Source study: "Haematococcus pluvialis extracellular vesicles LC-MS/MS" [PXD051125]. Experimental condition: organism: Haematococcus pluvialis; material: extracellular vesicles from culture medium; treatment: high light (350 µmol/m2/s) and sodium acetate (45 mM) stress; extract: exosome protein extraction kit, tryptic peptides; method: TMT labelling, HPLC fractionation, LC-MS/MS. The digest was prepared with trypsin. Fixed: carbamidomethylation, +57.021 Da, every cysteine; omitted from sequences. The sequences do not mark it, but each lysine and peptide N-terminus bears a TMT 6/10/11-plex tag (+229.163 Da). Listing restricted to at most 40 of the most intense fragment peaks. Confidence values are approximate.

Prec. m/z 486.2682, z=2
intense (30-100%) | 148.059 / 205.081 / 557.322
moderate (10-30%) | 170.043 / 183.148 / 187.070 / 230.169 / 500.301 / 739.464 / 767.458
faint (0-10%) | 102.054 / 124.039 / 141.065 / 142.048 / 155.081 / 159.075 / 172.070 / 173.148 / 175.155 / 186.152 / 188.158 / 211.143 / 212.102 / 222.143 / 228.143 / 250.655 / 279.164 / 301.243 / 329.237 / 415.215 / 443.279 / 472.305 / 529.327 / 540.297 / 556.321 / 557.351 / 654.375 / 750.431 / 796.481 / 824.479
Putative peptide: VNGGPLGE [99%]
Molecular formula: C39[13C]4H71N10[15N]O14
Mass error: -7.0 ppm
Intensity explained: 81%
Backbone bonds with an ion: 7 of 7
Measured neutral mass: 970.522 Da
Order not shown by the fragments: none
Identified fragments:
  102.054 imm. E
  148.059 y1
  155.081 internal GP
  172.070 internal NG
  183.148 internal PL-CO
  187.070 y2-H2O
  205.081 y2
  211.143 internal PL
  212.102 internal GGP
  230.169 tag ion
  301.243 a1
  329.237 b1
  415.215 y4
  443.279 b2
  472.305 a3
  500.301 b3
  529.327 a4
  540.297 b4-NH3
  557.322 b4
  654.375 b5
  739.464 a6
  750.431 b6-NH3
  767.458 b6
  796.481 a7
  824.479 b7